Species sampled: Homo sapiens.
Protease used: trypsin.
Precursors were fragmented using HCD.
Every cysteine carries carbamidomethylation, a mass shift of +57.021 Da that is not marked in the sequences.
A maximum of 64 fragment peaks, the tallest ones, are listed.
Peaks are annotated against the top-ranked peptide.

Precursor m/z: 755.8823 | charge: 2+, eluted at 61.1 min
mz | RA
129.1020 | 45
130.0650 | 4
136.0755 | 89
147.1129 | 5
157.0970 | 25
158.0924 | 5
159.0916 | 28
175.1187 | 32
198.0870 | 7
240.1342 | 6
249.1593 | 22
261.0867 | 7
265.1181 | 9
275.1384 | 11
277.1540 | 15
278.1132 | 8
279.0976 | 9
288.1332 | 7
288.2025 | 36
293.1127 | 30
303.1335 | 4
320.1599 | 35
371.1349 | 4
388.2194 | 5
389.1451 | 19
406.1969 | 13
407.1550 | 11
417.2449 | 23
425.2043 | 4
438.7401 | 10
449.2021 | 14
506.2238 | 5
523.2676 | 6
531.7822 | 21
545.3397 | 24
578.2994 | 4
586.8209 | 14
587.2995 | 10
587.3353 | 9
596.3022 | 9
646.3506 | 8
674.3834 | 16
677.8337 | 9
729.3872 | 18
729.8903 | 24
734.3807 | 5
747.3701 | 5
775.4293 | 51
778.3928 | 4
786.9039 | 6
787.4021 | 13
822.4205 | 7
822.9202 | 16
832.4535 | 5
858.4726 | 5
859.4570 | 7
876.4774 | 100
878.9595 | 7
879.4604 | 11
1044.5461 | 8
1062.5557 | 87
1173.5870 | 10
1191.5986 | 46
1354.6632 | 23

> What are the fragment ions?
a1: 129.1020
immonium Y: 136.0755
b1: 157.0970
y1-NH3: 158.0924
immonium W: 159.0916
y1: 175.1187
internal-YE-CO: 265.1181
internal-WT: 288.1332
y2: 288.2025
internal-YE: 293.1127
b2: 320.1599
y6++: 388.2194
y3: 417.2449
y7++: 438.7401
b3: 449.2021
y8-NH3++: 523.2676
y8++: 531.7822
y4: 545.3397
y9-H2O++: 587.2995
y9++: 596.3022
y5: 674.3834
y10++: 677.8337
precursor-NH3++: 747.3701
y6: 775.4293
y7-H2O: 858.4726
y7-NH3: 859.4570
y7: 876.4774
y8-H2O: 1044.5461
y8: 1062.5557
y9-H2O: 1173.5870
y9: 1191.5986
y10: 1354.6632

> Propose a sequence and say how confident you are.
[Carbamyl]-LYEWTTEKELR (confidence 0.99)

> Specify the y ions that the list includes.
y1, y2, y3, y4, y5, y6, y7, y8, y9 and y10.

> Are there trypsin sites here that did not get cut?
1: after K8.